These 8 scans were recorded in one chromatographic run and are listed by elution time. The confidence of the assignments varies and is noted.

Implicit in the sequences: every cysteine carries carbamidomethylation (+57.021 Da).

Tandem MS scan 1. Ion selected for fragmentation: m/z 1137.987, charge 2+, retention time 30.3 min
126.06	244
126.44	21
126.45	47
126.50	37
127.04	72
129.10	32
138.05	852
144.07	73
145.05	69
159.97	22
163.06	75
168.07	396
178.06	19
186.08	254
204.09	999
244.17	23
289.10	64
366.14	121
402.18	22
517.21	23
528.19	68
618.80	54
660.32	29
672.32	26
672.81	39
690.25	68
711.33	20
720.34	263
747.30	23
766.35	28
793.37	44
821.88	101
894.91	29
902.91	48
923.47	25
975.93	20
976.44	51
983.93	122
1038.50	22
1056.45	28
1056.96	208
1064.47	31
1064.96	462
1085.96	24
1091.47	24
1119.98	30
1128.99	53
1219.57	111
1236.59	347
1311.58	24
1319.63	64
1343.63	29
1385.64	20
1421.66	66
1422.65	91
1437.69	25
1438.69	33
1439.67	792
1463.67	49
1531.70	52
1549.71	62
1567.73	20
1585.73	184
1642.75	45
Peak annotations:
m/z 289.10: b2 +CQ
m/z 402.18: b3 +L
m/z 517.21: b4 +D
m/z 747.30: b6 +TE
m/z 976.44: b8 +KT
m/z 129.10: y1-18
m/z 138.05: HexNAc fragment oxonium
m/z 144.07: HexNAc fragment oxonium
m/z 168.07: HexNAc-2H2O oxonium
m/z 186.08: HexNAc-H2O oxonium
m/z 204.09: HexNAc oxonium
m/z 366.14: HexHexNAc oxonium
m/z 528.19: Hex2HexNAc oxonium
m/z 618.80: Y0(2+)
m/z 720.34: Y1(2+)
m/z 793.37: Y1+Fuc(2+)
m/z 821.88: Y2(2+)
m/z 894.91: Y2+Fuc(2+)
m/z 902.91: Y3(2+)
m/z 983.93: Y4(2+)
m/z 1064.96: Y5(2+)
m/z 1236.59: Y0
m/z 1439.67: Y1
m/z 1585.73: Y1+Fuc
m/z 1642.75: Y2
Likeliest peptide: CQLDTEKTN[Glycan:HexNAc2Hex3Fuc1]K
Probability correct: 90%
From protein: Single domain-containing protein (A0A8R2APZ9)

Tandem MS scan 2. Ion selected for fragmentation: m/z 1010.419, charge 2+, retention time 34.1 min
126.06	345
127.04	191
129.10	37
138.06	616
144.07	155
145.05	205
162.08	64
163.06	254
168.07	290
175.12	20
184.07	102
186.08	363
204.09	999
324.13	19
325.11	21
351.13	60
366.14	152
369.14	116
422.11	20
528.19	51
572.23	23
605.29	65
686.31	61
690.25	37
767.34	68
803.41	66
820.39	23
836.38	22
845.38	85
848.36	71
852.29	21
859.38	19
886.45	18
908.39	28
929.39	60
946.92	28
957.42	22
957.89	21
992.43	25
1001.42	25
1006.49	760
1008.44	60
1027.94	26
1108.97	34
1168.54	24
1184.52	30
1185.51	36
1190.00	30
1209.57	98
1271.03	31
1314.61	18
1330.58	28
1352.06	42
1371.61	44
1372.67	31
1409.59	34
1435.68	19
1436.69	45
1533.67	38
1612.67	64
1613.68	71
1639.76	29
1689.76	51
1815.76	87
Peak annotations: -
Likeliest peptide: unknown

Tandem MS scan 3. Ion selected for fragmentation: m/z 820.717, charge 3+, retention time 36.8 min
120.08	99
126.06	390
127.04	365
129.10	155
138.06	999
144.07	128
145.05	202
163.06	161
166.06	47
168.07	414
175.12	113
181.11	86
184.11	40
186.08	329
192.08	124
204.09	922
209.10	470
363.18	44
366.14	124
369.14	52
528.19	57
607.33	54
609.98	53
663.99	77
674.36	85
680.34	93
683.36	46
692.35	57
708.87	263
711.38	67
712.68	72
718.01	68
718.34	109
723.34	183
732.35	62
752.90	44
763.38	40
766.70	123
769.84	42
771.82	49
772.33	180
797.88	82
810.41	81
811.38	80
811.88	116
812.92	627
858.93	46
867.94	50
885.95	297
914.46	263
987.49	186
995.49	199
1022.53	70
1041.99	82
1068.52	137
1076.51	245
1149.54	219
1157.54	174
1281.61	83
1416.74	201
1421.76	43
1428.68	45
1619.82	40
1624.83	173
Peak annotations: -
Likeliest peptide: no peptide assigned

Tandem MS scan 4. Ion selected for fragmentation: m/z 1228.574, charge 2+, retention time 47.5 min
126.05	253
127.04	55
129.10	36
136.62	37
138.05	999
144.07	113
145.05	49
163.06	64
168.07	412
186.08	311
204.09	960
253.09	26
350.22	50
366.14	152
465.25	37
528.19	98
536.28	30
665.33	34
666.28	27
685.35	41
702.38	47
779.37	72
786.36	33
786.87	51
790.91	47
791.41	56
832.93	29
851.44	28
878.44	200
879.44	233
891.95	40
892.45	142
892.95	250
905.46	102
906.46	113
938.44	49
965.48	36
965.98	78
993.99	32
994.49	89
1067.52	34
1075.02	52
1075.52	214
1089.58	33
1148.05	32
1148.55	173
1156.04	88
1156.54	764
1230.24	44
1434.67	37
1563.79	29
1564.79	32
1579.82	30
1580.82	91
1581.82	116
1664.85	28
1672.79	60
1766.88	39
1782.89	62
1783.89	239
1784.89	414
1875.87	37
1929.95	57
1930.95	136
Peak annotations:
m/z 702.38: y7
m/z 350.22: b3 +IVH
m/z 465.25: b4 +D
m/z 536.28: b5 +A
m/z 665.33: b6 +E
m/z 779.37: b7 +N
m/z 878.44: b8 +V
m/z 129.10: y1-18
m/z 685.35: y7-17
m/z 138.05: HexNAc fragment oxonium
m/z 144.07: HexNAc fragment oxonium
m/z 168.07: HexNAc-2H2O oxonium
m/z 186.08: HexNAc-H2O oxonium
m/z 204.09: HexNAc oxonium
m/z 366.14: HexHexNAc oxonium
m/z 528.19: Hex2HexNAc oxonium
m/z 891.95: Y1(2+)
m/z 1579.82: Y0
m/z 1782.89: Y1
m/z 253.09: int(HD)
Likeliest peptide: IVHDAENVPIGSSN[Glycan:HexNAc2Hex2Fuc1]K
Probability correct: 90%

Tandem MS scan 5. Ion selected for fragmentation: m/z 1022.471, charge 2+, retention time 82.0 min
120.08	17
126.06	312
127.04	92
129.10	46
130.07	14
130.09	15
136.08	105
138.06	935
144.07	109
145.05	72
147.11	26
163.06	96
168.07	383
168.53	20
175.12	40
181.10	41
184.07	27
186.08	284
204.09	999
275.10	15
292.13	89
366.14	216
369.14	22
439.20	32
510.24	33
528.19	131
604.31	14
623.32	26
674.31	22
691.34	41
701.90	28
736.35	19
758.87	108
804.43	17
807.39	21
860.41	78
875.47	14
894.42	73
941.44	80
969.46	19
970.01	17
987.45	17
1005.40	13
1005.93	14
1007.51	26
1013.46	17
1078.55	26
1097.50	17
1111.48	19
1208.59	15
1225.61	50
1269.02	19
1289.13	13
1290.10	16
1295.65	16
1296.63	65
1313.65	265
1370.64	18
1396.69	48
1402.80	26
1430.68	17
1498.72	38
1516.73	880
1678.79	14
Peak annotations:
m/z 147.11: y1 +K
m/z 604.31: y6
m/z 691.34: y7 +S
m/z 804.43: y8 +I
m/z 875.47: y9 +A
m/z 292.13: b2 +YQ
m/z 439.20: b3 +F
m/z 510.24: b4 +A
m/z 623.32: b5 +I
m/z 129.10: y1-18
m/z 130.09: y1-17
m/z 674.31: y7-17
m/z 275.10: b2-17
m/z 138.06: HexNAc fragment oxonium
m/z 144.07: HexNAc fragment oxonium
m/z 168.07: HexNAc-2H2O oxonium
m/z 186.08: HexNAc-H2O oxonium
m/z 204.09: HexNAc oxonium
m/z 366.14: HexHexNAc oxonium
m/z 528.19: Hex2HexNAc oxonium
m/z 758.87: Y1(2+)
m/z 860.41: Y2(2+)
m/z 941.44: Y3(2+)
m/z 1313.65: Y0
m/z 1516.73: Y1
m/z 120.08: immonium F
m/z 136.08: immonium Y
Likeliest peptide: YQFAISANNGTK plus an N-glycan near 730 Da; its composition is open
Probability correct: 90%

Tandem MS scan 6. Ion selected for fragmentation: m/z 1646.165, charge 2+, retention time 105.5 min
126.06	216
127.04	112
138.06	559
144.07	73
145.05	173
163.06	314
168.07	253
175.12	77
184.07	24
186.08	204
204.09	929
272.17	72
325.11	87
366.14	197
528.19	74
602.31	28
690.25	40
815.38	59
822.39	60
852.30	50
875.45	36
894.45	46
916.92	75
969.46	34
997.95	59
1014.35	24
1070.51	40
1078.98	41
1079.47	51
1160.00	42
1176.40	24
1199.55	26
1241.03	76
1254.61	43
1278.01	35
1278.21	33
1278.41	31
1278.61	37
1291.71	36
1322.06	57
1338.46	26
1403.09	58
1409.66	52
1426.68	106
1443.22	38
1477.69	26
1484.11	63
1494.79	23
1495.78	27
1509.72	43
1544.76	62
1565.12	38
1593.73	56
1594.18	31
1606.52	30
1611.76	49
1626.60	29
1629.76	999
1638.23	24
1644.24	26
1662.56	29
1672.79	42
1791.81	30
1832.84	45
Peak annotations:
m/z 175.12: y1 +R
m/z 272.17: y2 +P
m/z 602.31: y5 +CGL
m/z 822.39: y7 +GY
m/z 969.46: y8 +F
m/z 1070.51: y9 +T
m/z 1199.55: y10 +E
m/z 138.06: HexNAc fragment oxonium
m/z 144.07: HexNAc fragment oxonium
m/z 168.07: HexNAc-2H2O oxonium
m/z 186.08: HexNAc-H2O oxonium
m/z 204.09: HexNAc oxonium
m/z 366.14: HexHexNAc oxonium
m/z 528.19: Hex2HexNAc oxonium
m/z 815.38: Y1(2+)
m/z 916.92: Y2(2+)
m/z 997.95: Y3(2+)
m/z 1078.98: Y4(2+)
m/z 1160.00: Y5(2+)
m/z 1426.68: Y0
m/z 1629.76: Y1
m/z 1832.84: Y2
Likeliest peptide: LN[Glycan:HexNAc2Hex9]ETFGYCGLPR
Probability correct: 90%

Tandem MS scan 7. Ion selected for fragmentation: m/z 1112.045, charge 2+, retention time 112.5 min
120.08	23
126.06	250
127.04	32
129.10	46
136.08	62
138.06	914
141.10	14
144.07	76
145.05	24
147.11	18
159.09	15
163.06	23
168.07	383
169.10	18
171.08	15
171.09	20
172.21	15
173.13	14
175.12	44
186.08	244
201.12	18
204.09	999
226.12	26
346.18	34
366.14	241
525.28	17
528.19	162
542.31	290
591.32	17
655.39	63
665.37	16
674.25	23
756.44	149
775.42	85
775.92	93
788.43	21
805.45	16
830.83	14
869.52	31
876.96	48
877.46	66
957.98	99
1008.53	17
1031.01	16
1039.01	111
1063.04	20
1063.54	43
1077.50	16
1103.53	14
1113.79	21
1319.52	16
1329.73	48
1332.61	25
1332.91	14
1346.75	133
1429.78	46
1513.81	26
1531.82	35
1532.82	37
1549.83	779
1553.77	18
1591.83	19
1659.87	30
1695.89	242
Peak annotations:
m/z 175.12: y1 +R
m/z 346.18: y3 +GN
m/z 542.31: y5 +PV
m/z 655.39: y6 +L
m/z 756.44: y7 +T
m/z 869.52: y8 +I
m/z 201.12: b2 +VT
m/z 591.32: b5 +YNI
m/z 805.45: b7 +TL
m/z 525.28: y5-17
m/z 788.43: b7-17
m/z 173.13: a2
m/z 138.06: HexNAc fragment oxonium
m/z 144.07: HexNAc fragment oxonium
m/z 168.07: HexNAc-2H2O oxonium
m/z 186.08: HexNAc-H2O oxonium
m/z 204.09: HexNAc oxonium
m/z 366.14: HexHexNAc oxonium
m/z 528.19: Hex2HexNAc oxonium
m/z 775.42: Y1(2+)
m/z 876.96: Y2(2+)
m/z 957.98: Y3(2+)
m/z 1039.01: Y4(2+)
m/z 1346.75: Y0
m/z 1549.83: Y1
m/z 1695.89: Y1+Fuc
m/z 136.08: immonium Y
m/z 775.92: Y1(2+) M+1
m/z 877.46: Y2(2+) M+1
Likeliest peptide: VTYNITLPVGNR with an N-glycan of about 876 Da, composition not settled
Probability correct: 90%

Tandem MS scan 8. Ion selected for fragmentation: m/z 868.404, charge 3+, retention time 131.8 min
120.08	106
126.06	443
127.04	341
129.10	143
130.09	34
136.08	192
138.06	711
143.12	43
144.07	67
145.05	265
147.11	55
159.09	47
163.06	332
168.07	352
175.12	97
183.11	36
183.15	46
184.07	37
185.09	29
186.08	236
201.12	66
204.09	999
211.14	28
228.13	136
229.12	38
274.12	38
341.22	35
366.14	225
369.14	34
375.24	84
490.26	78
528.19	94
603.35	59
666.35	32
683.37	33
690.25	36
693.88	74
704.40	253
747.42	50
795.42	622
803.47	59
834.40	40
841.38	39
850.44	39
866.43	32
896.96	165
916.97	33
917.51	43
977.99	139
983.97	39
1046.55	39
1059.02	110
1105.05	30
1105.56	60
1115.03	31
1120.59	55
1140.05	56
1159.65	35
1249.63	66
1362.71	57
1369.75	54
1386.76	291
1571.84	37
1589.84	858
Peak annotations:
m/z 175.12: y1 +R
m/z 375.24: y3 +SI
m/z 490.26: y4 +D
m/z 603.35: y5 +L
m/z 704.40: y6 +T
m/z 803.47: y7 +V
m/z 917.51: y8 +N
m/z 1046.55: y9 +E
m/z 228.13: b2 +IN
m/z 341.22: b3 +L
m/z 683.37: b6 +ENV
m/z 666.35: b6-17
m/z 138.06: HexNAc fragment oxonium
m/z 144.07: HexNAc fragment oxonium
m/z 168.07: HexNAc-2H2O oxonium
m/z 186.08: HexNAc-H2O oxonium
m/z 204.09: HexNAc oxonium
m/z 366.14: HexHexNAc oxonium
m/z 528.19: Hex2HexNAc oxonium
m/z 693.88: Y0(2+)
m/z 795.42: Y1(2+)
m/z 896.96: Y2(2+)
m/z 977.99: Y3(2+)
m/z 1059.02: Y4(2+)
m/z 1140.05: Y5(2+)
m/z 1386.76: Y0
m/z 1589.84: Y1
m/z 183.11: int(VT-18)
m/z 201.12: int(VT)
m/z 229.12: int(LD)
Likeliest peptide: INLENVTLDSIR plus an N-glycan near 1216 Da; its composition is open
Probability correct: 90%

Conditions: The sample was prepared from Bombyx mori. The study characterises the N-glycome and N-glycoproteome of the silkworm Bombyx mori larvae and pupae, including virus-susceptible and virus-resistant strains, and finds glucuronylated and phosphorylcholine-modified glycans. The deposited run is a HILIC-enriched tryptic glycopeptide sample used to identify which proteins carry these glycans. Conditions of this sample: extract: HILIC glycopeptide enrichment, trypsin in-solution digest. Peptides were produced with trypsin as the protease. The instrument was Q Exactive HF, and the fragmentation method was HCD.